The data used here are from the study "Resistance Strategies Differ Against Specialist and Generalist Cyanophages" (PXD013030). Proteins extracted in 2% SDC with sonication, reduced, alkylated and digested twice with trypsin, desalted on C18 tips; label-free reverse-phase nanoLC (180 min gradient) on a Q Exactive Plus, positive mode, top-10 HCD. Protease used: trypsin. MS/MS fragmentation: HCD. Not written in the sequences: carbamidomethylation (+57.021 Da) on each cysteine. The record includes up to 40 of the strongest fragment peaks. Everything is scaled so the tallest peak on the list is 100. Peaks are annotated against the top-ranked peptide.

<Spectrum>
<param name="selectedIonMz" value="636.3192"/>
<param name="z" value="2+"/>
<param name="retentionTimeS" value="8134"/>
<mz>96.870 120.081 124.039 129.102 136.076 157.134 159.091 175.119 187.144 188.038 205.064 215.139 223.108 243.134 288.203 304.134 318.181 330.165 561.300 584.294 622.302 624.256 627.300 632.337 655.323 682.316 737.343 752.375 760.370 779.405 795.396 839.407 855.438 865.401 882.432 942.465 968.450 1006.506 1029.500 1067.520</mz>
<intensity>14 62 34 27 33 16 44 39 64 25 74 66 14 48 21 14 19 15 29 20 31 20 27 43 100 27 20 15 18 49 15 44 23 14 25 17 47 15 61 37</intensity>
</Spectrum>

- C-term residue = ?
  Arginine (R)

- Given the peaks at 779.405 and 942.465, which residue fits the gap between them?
  The observed gap, 163.060, agrees with the residue mass of tyrosine (Y), 163.063.

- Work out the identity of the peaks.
  y1 = 175.119, y2 = 288.203, y5 = 561.300, y6 = 632.337, y7 = 779.405, y8 = 942.465, y9 = 1029.500, b2 = 243.134, b3 = 330.165, a2 = 215.139, imm. F = 120.081, imm. Y = 136.076

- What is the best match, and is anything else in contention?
  LESYFASGELR (secure)